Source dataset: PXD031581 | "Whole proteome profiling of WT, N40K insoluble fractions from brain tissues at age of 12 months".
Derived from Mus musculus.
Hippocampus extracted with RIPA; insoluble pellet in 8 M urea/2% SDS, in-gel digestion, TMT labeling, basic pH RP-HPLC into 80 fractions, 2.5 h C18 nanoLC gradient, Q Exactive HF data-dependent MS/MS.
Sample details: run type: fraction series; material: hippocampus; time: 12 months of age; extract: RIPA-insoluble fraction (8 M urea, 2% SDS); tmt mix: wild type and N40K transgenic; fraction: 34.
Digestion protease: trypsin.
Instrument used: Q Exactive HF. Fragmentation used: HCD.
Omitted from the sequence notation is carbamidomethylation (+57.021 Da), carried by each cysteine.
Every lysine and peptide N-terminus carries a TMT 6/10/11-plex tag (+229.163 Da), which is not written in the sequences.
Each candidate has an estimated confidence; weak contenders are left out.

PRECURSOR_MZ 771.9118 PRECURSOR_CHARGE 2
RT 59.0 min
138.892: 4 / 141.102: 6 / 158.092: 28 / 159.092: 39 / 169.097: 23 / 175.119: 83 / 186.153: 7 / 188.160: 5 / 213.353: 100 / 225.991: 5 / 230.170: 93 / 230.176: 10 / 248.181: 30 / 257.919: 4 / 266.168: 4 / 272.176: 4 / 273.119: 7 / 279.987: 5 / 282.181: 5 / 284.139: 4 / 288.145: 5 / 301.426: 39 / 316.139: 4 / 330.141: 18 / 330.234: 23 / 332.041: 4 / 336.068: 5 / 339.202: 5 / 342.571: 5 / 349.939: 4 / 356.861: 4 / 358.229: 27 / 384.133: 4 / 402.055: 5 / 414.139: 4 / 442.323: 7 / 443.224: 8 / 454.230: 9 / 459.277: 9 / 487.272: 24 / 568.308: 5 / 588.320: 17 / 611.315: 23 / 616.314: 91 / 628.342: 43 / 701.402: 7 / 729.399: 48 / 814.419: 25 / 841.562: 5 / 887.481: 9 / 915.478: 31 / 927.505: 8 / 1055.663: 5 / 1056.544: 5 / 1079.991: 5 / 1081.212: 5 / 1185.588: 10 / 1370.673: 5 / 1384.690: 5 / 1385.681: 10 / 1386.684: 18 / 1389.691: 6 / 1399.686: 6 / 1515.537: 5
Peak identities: 230.170 whole tag, 616.314 b(3), 175.119 y(1), 729.399 b(4), 628.342 y(6), 159.092 immonium W, 915.478 b(5), 158.092 y(1)-NH3, 358.229 b(1), 814.419 y(7), 487.272 b(2), 169.097 PA internal, 330.234 a(1), 611.315 y(6)-NH3, 330.141 y(3)-NH3, 588.320 a(3), 1185.588 y(10), 454.230 PALGD internal, 459.277 a(2), 887.481 a(5), 927.505 y(8), 443.224 y(4)-NH3, 701.402 a(4), 273.119 y(2)-NH3, 141.102 PA-CO internal, 339.202 PALG internal, 1056.544 y(9), 282.181 PAL internal, 284.139 WP internal
Assignment: QEEIWPALGDR, 0.99
Elemental formula: C66[13C]4H108N17[15N]O21 | Calculated monoisotopic mass: 1541.8041 Da | Precursor error: +3.2 ppm | Cleavages seen: 6 of 10 | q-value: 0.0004 | Taxon: Mus musculus | Order not shown by the fragments: P6-D10